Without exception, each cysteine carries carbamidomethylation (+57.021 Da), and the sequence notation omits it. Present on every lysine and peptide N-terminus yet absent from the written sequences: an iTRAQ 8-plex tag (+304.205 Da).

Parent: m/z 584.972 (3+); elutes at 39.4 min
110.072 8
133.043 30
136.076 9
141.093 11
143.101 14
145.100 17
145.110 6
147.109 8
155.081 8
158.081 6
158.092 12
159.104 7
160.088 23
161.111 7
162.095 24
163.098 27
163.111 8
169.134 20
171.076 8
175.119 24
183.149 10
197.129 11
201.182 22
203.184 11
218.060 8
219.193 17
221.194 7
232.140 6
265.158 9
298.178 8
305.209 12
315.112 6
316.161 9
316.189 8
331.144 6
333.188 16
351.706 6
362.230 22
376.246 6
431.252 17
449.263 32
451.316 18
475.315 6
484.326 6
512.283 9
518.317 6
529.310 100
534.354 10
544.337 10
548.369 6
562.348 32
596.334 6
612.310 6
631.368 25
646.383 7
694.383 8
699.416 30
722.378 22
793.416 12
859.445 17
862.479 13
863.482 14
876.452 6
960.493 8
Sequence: GSLCATCGLPVTGR (confidence 0.99)
Formula: C65[13C]7H125N22[15N]O23S2
Cleavages seen: 11 of 13
Protein's organism: Homo sapiens
Labelled peaks: y1 at 175.119, y2 at 232.140, y3 at 333.188, y5 at 529.310, y5^2 at 265.158, y7 at 699.416, y8 at 859.445, y9 at 960.493, b1 at 362.230, b2 at 449.263, b3 at 562.348, b4 at 722.378, b5 at 793.416, y1-17 at 158.092, y3-17 at 316.161, y5-17 at 512.283, b2-18 at 431.252, b3-18 at 544.337, b6-18 at 876.452, a3 at 534.354, a4 at 694.383, PV-28 internal at 169.134, PV internal at 197.129, CG internal at 218.060, PVT internal at 298.178, CGL internal at 331.144, Imm-C(cam) at 133.043

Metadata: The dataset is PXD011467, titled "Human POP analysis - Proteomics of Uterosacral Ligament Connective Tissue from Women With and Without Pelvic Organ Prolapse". The biological material was derived from Homo sapiens. Conditions of this sample: material: uterosacral ligament connective tissue. Digested with trypsin. MS instrument: Q Exactive.